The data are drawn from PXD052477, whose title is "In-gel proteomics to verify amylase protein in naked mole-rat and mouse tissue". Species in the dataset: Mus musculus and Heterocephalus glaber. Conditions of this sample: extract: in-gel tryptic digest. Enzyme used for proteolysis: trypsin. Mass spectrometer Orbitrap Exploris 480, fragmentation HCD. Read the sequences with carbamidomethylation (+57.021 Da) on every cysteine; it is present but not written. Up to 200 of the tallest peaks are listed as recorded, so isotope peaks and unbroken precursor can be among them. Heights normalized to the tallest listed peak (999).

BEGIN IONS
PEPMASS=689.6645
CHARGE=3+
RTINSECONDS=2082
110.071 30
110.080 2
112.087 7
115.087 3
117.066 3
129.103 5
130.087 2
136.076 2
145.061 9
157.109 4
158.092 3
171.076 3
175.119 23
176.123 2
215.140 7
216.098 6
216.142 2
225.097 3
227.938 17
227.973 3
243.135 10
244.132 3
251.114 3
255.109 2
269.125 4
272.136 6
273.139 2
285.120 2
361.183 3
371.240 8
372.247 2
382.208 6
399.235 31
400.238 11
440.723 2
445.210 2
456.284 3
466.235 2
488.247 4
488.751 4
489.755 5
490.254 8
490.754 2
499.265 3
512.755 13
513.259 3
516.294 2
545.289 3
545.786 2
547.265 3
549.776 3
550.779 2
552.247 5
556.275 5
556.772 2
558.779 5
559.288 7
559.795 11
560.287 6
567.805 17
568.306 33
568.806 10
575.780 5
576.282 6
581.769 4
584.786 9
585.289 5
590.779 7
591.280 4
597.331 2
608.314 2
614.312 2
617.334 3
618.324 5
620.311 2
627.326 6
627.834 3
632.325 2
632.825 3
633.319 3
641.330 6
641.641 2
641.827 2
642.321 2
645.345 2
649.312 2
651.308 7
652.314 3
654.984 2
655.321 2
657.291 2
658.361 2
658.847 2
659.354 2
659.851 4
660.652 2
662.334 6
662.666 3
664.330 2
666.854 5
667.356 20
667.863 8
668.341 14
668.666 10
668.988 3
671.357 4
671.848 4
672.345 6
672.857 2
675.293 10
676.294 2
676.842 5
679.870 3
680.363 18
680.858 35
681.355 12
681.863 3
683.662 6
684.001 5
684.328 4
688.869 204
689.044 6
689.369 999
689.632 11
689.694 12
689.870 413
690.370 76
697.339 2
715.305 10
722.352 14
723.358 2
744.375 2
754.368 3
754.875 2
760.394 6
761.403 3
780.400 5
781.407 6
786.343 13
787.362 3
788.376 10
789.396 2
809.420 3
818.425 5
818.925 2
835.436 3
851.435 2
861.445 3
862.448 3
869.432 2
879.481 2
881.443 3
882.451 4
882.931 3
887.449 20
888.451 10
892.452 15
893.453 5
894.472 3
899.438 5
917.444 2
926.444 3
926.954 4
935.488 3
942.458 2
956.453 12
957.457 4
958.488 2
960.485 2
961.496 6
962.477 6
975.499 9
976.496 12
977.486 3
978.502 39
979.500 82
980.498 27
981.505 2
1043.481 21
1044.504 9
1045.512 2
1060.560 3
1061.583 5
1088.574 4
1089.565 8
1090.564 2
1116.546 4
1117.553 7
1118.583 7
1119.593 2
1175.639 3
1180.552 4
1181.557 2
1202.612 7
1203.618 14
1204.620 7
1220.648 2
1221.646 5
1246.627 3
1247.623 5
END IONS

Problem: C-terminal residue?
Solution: R, that is, arginine.

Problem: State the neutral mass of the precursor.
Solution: 2065.972 Da, i.e. (m/z − 1.00728) × 3.

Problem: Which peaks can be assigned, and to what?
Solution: 110.07 immonium H; 175.12 y1; 1043.48 y9; 887.45 b9; 892.45 y8-CH4SO; 668.34 b14-NH3 2+; 722.35 y6-CH4SO; 786.34 y6; 512.76 b10 2+; 956.45 y8; 888.45 b9 iso1; 715.31 y5; 788.38 b8; 675.29 b7; 584.79 b12 2+; 145.06 b2; 590.78 y10 2+; 112.09 immonium R-NH3; 651.31 y5-CH4SO; 683.66 precursor-H2O 3+; 216.10 b3; 576.28 b12-NH3 2+; 641.33 b13 2+; 684.00 precursor-H2O 3+ iso1; 558.78 y10-CH4SO 2+; 893.45 y8-CH4SO iso1; 575.78 b12-H2O 2+; 818.43 y14 2+; 585.29 b12 2+ iso1; 556.28 b11 2+; 552.25 y4; 676.84 b14 2+; 899.44 y7; 1116.55 y10-CH4SO; 926.95 y16 2+ iso1; 957.46 y8 iso1; 581.77 y10-H2O 2+; 1180.55 y10; 157.11 y1-H2O; 591.28 y10 2+ iso1; 488.25 y4-CH4SO; 835.44 y7-CH4SO; 513.26 b10 2+ iso1; 652.31 y5-CH4SO iso1; 158.09 y1-NH3; 632.83 b13-NH3 2+; 754.37 y13 2+; 547.27 b11-H2O 2+; 882.93 y15 2+; 117.07 a2; 809.42 y14-H2O 2+; 926.44 y16 2+; 456.28 int. KDIV; 1181.56 y10 iso1; 285.12 b4-H2O; 660.65 y18 3+; 917.44 y16-H2O 2+; 818.93 y14 2+ iso1; 556.77 b11 2+ iso1; 641.83 b13 2+ iso1; 657.29 b7-H2O; 723.36 y6-CH4SO iso1; 676.29 b7 iso1; 754.88 y13 2+ iso1; 176.12 y1 iso1; 136.08 immonium Y; 869.43 b9-H2O; 632.33 b13-H2O 2+

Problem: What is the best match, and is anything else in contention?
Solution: SGASEKDIVHSGLAYTM[Oxidation]ER (0.99)